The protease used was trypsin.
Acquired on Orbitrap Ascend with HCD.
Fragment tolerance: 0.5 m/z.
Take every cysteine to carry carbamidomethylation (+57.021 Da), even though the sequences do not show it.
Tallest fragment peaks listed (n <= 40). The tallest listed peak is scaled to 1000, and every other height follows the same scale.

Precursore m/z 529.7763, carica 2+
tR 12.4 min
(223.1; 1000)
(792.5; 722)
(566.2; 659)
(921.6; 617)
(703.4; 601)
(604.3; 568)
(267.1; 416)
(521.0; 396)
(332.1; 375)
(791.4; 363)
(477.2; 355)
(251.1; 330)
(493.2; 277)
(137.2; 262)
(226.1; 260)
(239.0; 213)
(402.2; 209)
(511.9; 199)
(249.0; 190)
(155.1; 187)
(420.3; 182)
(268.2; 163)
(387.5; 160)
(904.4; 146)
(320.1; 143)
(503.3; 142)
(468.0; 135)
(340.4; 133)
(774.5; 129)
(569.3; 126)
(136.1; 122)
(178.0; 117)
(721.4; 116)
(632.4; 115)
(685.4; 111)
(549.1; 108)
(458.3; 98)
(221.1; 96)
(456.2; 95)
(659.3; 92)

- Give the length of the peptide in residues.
  Length: 9 residues.

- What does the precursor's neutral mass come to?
  A neutral mass of 1057.538 Da follows from (m/z − 1.00728) × 2.

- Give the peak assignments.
  792.5 is y7 | 566.2 is b5 | 921.6 is y8 | 267.1 is b2 | 521.0 is precursor-H2O 2+ | 332.1 is b6 2+ | 791.4 is b7 | 493.2 is y4 | 137.2 is y1-H2O | 239.0 is a2 | 249.0 is b2-H2O | 155.1 is y1 | 268.2 is y2 | 904.4 is b8 | 320.1 is b3-H2O | 774.5 is y7-H2O or b7-NH3 | 721.4 is y6 | 549.1 is b5-NH3

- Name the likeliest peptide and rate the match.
  - HEANNPQLK[Label:13C(6)15N(2)]	0.99

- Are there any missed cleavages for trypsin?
  There are none.

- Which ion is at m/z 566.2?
  At m/z 566.2 the ion is b5, which denotes the first 5 residues (HEANN), charge 1+.

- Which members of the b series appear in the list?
  b2, b5, b6, b7 and b8.